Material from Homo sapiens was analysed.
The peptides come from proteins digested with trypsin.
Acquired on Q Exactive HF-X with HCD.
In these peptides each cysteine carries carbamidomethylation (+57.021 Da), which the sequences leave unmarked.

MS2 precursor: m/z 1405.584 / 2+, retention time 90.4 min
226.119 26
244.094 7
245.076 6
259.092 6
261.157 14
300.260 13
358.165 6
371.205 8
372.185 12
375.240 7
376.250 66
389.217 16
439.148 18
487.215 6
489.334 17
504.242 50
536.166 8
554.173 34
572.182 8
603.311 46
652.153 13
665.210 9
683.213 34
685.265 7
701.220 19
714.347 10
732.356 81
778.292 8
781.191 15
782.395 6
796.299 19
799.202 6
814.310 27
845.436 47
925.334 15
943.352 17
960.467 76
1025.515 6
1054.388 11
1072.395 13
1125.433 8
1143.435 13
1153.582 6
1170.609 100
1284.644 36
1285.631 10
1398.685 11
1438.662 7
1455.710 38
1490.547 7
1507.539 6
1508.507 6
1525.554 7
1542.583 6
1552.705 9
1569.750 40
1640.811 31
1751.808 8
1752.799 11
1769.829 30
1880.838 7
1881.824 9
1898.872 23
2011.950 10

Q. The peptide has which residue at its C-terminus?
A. Lysine (K).

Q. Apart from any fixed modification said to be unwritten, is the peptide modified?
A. Yes. Modification entry: phosphorylation on S3.

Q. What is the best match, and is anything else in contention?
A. EES[Phospho]EDELEEANGNNPIDIEVDQNK, probability 0.99

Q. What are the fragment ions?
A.
244.094	internal-DQ
245.076	internal-ED
259.092	b2
261.157	y2
371.205	y3-18
372.185	y3-17
389.217	y3
487.215	y4-17
504.242	y4
572.182	b5-98
603.311	y5
652.153	b5-18
701.220	b6-98
714.347	y6-18
732.356	y6
781.191	b6-18
799.202	b6
814.310	b7-98
845.436	y7
943.352	b8-98
960.467	y8
1072.395	b9-98
1143.435	b10-98
1153.582	y10-17
1170.609	y10
1284.644	y11
1398.685	y12
1455.710	y13
1508.507	b13-18
1542.583	b14-98
1569.750	y14
1751.808	y16-18
1752.799	y16-17
1769.829	y16
1898.872	y17
2011.950	y18

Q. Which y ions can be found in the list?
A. y2, y3, y4, y5, y6, y7, y8, y10, y11, y12, y13, y14, y16, y17 and y18.

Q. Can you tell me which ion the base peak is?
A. m/z 1170.609 is y10: the last 10 residues (PIDIEVDQNK), charge 1+.

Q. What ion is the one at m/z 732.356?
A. The peak at m/z 732.356 belongs to y6, i.e. the last 6 residues (EVDQNK), charge 1+.